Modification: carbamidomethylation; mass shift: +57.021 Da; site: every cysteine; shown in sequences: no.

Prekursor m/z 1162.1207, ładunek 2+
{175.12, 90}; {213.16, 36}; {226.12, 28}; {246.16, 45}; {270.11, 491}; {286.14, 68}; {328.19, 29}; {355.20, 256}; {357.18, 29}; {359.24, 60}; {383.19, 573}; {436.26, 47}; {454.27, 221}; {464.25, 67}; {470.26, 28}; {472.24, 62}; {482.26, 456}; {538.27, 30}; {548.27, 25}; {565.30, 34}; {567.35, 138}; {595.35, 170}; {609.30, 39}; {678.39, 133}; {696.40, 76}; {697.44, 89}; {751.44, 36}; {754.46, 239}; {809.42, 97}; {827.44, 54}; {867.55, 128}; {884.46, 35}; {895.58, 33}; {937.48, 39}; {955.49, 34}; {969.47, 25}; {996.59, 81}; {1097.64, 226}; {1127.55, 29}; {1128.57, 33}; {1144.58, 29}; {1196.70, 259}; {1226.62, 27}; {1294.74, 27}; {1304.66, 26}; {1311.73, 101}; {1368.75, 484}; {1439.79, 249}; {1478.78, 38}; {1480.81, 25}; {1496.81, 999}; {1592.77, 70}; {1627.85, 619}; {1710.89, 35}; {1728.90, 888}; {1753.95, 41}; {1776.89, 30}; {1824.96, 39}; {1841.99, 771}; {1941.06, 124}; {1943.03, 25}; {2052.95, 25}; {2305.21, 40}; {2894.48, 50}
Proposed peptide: PGDLVLTMGAGDVTELGPQILAR
How sure: secure, 99%
Theoretical neutral mass: 2322.2253 Da
Explained intensity: 91%
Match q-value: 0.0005
Observed mass: 2322.227 Da
Order not shown by the fragments: P1-D3, P18-I20
Annotated peaks:
{175.12, 90} y1; {213.16, 36} internal LV; {226.12, 28} internal PQ; {246.16, 45} y2; {270.11, 491} b3; {286.14, 68} internal GDL; {328.19, 29} internal DLV; {355.20, 256} a4; {357.18, 29} none; {359.24, 60} y3; {383.19, 573} b4; {436.26, 47} none; {454.27, 221} a5; {464.25, 67} b5-H2O; {470.26, 28} none; {472.24, 62} none; {482.26, 456} b5; {538.27, 30} none; {548.27, 25} none; {565.30, 34} none; {567.35, 138} a6; {595.35, 170} b6; {609.30, 39} none; {678.39, 133} b7-H2O; {696.40, 76} b7; {697.44, 89} y6; {751.44, 36} none; {754.46, 239} y7; {809.42, 97} b8-H2O; {827.44, 54} b8; {867.55, 128} y8; {884.46, 35} b9; {895.58, 33} none; {937.48, 39} b10-H2O; {955.49, 34} b10; {969.47, 25} none; {996.59, 81} y9; {1097.64, 226} y10; {1127.55, 29} b12; {1128.57, 33} none; {1144.58, 29} none; {1196.70, 259} y11; {1226.62, 27} b13; {1294.74, 27} none; {1304.66, 26} none; {1311.73, 101} y12; {1368.75, 484} y13; {1439.79, 249} y14; {1478.78, 38} none; {1480.81, 25} none; {1496.81, 999} y15; {1592.77, 70} none; {1627.85, 619} y16; {1710.89, 35} y17-H2O; {1728.90, 888} y17; {1753.95, 41} none; {1776.89, 30} none; {1824.96, 39} y18-NH3; {1841.99, 771} y18; {1941.06, 124} y19; {1943.03, 25} none; {2052.95, 25} none; {2305.21, 40} none; {2894.48, 50} none

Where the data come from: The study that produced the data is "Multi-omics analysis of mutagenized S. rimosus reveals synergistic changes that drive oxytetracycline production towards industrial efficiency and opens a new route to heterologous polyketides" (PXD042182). Derived from Streptomyces rimosus subsp. rimosus. Sample conditions: material: cells. The protease used was trypsin. Instrument used: Q Exactive HF. Processing: isotope clusters collapsed and converted to charge 1; other peaks left as measured.